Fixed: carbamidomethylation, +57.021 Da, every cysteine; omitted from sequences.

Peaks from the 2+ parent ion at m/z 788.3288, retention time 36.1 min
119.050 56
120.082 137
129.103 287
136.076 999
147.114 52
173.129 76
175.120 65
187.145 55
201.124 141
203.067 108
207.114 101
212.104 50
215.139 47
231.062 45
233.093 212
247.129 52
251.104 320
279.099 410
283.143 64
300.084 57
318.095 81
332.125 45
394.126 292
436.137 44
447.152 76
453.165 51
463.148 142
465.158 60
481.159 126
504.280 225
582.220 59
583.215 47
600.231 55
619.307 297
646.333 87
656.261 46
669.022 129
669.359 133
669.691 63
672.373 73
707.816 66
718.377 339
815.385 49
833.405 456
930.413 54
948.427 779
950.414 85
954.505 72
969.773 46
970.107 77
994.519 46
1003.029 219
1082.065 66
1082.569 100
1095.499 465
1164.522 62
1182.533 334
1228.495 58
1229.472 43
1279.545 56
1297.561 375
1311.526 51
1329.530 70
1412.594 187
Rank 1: YDDSFDDVDRTLD (99%)
Modifications: none | Calculated mass: 1574.6373 Da | Precursor mass error: +3.7 ppm | Protein match: Mitogen-activated protein kinase 12 (MAPK12, P53778)
Explained peaks: imm. F 120.082, imm. Y 136.076, int(TL-CO) 187.145, int(DS) 203.067, int(TL) 215.139, int(DD) 231.062, y2 247.129, a2 251.104, b2 279.099, int(DDS-H2O) 300.084, int(DDS) 318.095, b3 394.126, a4 453.165, b4-H2O 463.148, b4 481.159, y4 504.280, y5 619.307, b11-H2O++ 656.261, y6 718.377, y7-H2O 815.385, y7 833.405, y8-H2O 930.413, y8 948.427, y9 1095.499, y10-H2O 1164.522, y10 1182.533, y11-H2O 1279.545, y11 1297.561, b11-H2O 1311.526, b11 1329.530, y12 1412.594

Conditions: Sample organism: Homo sapiens. Spectra were acquired by HCD fragmentation.